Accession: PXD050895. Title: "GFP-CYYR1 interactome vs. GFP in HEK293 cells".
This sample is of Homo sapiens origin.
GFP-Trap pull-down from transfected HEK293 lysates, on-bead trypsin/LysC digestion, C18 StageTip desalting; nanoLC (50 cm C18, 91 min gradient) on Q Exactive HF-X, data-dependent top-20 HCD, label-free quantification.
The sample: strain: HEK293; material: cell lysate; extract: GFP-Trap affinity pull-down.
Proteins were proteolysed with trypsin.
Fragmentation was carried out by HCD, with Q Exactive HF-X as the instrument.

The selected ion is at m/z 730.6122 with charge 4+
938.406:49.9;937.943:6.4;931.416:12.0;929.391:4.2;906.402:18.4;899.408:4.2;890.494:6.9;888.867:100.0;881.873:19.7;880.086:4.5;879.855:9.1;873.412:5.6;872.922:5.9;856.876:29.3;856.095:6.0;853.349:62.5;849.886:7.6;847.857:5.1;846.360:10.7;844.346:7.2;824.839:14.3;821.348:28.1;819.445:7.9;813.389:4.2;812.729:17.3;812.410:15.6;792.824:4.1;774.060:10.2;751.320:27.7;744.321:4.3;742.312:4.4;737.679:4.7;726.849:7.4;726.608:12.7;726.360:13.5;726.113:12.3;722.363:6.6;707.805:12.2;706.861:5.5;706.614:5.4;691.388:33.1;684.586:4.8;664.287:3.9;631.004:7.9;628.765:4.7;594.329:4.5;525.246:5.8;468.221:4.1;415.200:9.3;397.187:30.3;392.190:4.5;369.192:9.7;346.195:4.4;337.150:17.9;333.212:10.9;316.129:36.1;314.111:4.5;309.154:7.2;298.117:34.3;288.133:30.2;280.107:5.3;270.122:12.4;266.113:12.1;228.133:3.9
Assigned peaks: y6 = 691.388 | b4-NH3 = 337.150 | y24 3+ = 812.410 | parent-NH3 4+ = 726.360 | parent-NH3 4+ iso1 = 726.608 | parent-H2O 4+ = 726.113 | b3-NH3 = 266.113 | y23 3+ = 774.060 | y18 3+ = 631.004 | y7 = 819.445 | y8 = 890.494 | b20-H2O 2+ = 937.943 | y25 3+ = 856.095 | y13 2+ = 706.861 | y5 = 594.329 | y6 2+ = 346.195
Putative peptide: QGPAMDGTAAEPRPGAGSLQHAQPPPQPR
Certainty: strong, 90%
Alternatives: none
Modifications: none | Theoretical neutral mass: 2918.4206 Da | Error: -0.3 ppm | Intensity explained: 20% | Order not fixed by the main ion series: Q1-A4, G7-E11, P12-A16, G17-H21, P25-R29